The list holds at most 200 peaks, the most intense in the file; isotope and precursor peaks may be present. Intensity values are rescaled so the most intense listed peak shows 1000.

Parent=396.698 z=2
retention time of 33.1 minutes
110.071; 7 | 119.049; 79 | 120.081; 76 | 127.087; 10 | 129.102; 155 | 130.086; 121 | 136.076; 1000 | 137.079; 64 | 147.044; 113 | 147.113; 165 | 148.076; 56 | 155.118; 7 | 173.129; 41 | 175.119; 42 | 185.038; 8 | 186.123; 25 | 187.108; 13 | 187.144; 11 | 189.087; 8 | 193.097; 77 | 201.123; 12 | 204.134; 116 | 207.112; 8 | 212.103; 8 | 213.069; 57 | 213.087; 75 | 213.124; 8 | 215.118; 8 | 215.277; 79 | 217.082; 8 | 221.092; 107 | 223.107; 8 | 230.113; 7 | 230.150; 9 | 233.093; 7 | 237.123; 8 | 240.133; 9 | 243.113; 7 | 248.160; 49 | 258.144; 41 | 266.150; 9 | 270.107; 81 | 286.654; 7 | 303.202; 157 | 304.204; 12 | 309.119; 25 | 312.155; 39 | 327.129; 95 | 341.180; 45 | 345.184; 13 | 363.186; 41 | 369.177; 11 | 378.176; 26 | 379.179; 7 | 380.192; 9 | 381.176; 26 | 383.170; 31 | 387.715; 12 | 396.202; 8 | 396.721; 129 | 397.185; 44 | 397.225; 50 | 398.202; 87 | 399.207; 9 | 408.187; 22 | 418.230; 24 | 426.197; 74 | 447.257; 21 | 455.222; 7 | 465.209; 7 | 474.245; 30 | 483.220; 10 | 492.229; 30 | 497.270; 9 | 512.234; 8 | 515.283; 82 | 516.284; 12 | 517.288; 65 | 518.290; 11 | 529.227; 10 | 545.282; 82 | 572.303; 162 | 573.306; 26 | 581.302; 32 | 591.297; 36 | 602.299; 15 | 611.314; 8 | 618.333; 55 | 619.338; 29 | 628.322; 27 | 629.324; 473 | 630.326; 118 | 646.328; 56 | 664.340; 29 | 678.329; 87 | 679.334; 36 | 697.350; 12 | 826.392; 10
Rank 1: YGGPDVGK
Certainty: 99%
PTMs: none | Theoretical neutral mass: 791.3814 Da | Share of listed intensity explained: 61% | Protein match: DUF302 domain-containing protein (NAMH_0490, B9L8F0) | Residues: 75-82 | Precursor neutral mass: 791.381 Da
Fragment matches: 129.10: y1-H2O, 130.09: y1-NH3, 136.08: imm(Y), 137.08: imm(Y) M+1, 147.11: y1, 186.12: y2-H2O, 187.11: y2-NH3, 193.10: a2, 204.13: y2, 212.10: internal GGP, 213.09: internal PD, 221.09: b2, 258.14: y5²⁺, 270.11: internal GPD, 286.65: y6²⁺, 303.20: y3, 304.20: y3 M+1, 312.16: internal PDV, 327.13: internal GGPD, 369.18: internal GPDV, 418.23: y4, 497.27: y5-H2O, 515.28: y5, 516.28: y5 M+1, 572.30: y6, 573.31: y6 M+1, 611.31: y7-H2O, 629.32: y7, 630.33: y7 M+1

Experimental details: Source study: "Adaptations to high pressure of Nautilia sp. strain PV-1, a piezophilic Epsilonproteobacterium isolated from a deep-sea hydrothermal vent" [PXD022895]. The sample analysed here came from Nautilia sp. PV-1. Sample conditions: strain: PV-1; material: cells; genome: NZ_CP026530. The proteins were cleaved with trypsin. The data come from Q Exactive HF.